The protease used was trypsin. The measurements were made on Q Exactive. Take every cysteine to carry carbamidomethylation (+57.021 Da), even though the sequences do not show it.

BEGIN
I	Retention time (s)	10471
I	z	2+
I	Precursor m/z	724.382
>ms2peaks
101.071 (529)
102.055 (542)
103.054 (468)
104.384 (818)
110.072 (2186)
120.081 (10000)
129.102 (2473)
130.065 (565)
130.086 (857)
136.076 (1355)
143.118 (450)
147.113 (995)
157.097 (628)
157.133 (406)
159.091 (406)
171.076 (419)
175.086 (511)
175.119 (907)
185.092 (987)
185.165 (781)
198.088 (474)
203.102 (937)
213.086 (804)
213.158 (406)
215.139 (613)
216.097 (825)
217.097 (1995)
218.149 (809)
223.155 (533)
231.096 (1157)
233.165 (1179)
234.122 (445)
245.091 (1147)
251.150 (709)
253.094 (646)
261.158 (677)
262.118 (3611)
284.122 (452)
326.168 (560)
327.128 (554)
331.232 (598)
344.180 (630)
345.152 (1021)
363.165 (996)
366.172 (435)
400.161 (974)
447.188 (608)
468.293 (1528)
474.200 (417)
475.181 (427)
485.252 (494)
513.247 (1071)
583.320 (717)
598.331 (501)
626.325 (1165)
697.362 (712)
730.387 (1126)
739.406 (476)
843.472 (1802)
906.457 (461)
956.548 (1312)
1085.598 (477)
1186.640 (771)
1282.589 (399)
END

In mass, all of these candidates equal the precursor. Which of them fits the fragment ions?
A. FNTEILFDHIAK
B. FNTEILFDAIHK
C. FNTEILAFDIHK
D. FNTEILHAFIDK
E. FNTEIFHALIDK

It is A, FNTEILFDHIAK. Matched b and y fragment ions: 12 for A, 10 for B, 8 for C, 8 for D and 7 for E.

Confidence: 99%
Peak annotations: [(102.055, "immonium E"), (110.072, "immonium H"), (120.081, "immonium F"), (129.102, "y1-H2O"), (130.086, "y1-NH3"), (147.113, "y1"), (198.088, "NT-H2O internal"), (203.102, "TE-CO internal"), (213.086, "TE-H2O internal"), (216.097, "NT internal"), (218.149, "y2"), (223.155, "HI-CO internal"), (231.096, "TE internal"), (233.165, "LF-CO internal"), (234.122, "a2"), (245.091, "b2-NH3"), (251.150, "HI internal"), (253.094, "DH internal"), (261.158, "LF internal"), (262.118, "b2"), (326.168, "TEI-H2O internal"), (331.232, "y3"), (344.180, "TEI internal"), (345.152, "b3-H2O"), (363.165, "b3"), (400.161, "FDH internal"), (468.293, "y4"), (474.200, "b4-H2O"), (475.181, "b4-NH3"), (513.247, "LFDH internal"), (583.320, "y5"), (730.387, "y6"), (843.472, "y7"), (956.548, "y8"), (1085.598, "y9"), (1186.640, "y10")]